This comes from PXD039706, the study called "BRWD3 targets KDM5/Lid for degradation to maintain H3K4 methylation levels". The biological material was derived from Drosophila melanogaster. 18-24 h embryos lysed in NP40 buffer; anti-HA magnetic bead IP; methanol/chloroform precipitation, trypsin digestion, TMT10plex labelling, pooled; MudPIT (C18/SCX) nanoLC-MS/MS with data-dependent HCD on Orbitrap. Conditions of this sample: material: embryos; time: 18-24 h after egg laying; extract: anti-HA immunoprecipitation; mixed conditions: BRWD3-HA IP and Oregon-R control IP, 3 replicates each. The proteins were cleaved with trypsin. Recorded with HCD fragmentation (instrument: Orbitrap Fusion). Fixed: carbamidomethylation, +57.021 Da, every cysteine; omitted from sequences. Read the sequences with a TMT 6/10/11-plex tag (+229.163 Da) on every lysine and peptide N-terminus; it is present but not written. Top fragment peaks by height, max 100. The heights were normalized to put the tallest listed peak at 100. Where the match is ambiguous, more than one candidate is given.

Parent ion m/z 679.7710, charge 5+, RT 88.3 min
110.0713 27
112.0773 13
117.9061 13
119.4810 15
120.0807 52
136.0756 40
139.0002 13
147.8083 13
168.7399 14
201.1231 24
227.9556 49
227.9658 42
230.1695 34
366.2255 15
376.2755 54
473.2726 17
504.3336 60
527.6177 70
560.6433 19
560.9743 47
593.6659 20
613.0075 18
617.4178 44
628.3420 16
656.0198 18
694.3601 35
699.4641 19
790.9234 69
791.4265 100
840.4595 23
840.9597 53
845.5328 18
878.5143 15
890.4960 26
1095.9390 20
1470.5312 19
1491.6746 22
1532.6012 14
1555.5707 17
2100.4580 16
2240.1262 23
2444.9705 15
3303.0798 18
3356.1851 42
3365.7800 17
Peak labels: 376.2755 (y1) | 504.3336 (y2) | 617.4178 (y3) | 845.5328 (y5) | 473.2726 (b4++) | 790.9234 (b10++) | 527.6177 (b10+++) | 840.4595 (b11++) | 560.6433 (b11+++) | 593.6659 (b12+++) | 699.4641 (y4-NH3) | 110.0713 (H immonium) | 230.1695 (intact tag) | 791.4265 (b10++ M+1)
Matches:
* DKENHAQIADVVGEDLEEVEVLQK - very likely
Precursor mass error: -1.5 ppm
Backbone bonds with an ion: 8 of 23
Observed mass: 3393.819 Da
Order not fixed by the main ion series: D1-N4, H5-D10, G13-V19, E20-V21